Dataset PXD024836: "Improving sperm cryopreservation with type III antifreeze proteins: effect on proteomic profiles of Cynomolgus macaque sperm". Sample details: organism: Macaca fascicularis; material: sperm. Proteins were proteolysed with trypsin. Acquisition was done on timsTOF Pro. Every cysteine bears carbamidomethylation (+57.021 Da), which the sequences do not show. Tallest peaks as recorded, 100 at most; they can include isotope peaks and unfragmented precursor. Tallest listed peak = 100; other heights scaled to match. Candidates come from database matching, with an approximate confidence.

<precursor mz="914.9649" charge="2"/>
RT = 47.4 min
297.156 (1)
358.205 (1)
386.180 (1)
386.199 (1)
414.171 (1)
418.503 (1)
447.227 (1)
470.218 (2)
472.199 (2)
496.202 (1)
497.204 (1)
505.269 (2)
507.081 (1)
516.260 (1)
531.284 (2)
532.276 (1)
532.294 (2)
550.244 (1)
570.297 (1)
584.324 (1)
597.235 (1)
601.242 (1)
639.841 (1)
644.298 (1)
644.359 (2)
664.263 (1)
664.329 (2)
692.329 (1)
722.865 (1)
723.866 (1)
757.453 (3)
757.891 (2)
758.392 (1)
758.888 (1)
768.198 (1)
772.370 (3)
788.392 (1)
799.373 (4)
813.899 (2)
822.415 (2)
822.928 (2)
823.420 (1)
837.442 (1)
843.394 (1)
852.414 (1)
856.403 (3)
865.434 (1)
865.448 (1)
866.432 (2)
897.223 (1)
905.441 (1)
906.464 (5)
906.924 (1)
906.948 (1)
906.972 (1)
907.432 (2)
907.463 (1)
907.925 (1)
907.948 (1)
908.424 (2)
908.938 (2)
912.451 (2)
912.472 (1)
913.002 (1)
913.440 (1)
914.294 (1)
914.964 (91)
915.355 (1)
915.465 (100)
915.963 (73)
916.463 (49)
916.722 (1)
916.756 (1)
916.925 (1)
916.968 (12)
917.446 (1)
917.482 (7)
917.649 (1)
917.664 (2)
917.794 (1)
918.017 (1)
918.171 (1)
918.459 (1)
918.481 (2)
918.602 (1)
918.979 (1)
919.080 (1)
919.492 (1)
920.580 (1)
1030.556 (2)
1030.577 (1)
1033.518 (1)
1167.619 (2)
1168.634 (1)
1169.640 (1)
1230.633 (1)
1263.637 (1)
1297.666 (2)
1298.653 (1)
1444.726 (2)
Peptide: VSQAFEHLCLLQEVR
Reliability: 99%
Calculated monoisotopic mass: 1827.9302 Da
Explained intensity: 77%
Bonds covered: 9 of 14
Stretches of unproven order: S2-Q3, F5-E6, Q12-R15
Assigned peaks: 297.16 [b3-H2O] | 358.21 [a4] | 386.20 [b4] | 531.28 [y4] | 584.32 [y9 2+] | 639.84 [y10-H2O 2+] | 644.30 [b6-H2O] | 644.36 [y5] | 757.45 [y6] | 757.89 [y12 2+] | 758.39 [y12 2+ isotope] | 758.89 [y12 2+ 2nd isotope] | 799.37 [b7] | 865.43 [y14 2+] | 906.46 [p-NH3 2+] | 906.97 [p-NH3 2+ isotope] | 912.45 [b8] | 914.96 [p 2+] | 915.47 [p 2+ isotope] | 915.96 [p 2+ 2nd isotope] | 916.46 [p 2+ 3rd isotope] | 917.48 [y7] | 1030.58 [y8] | 1167.62 [y9]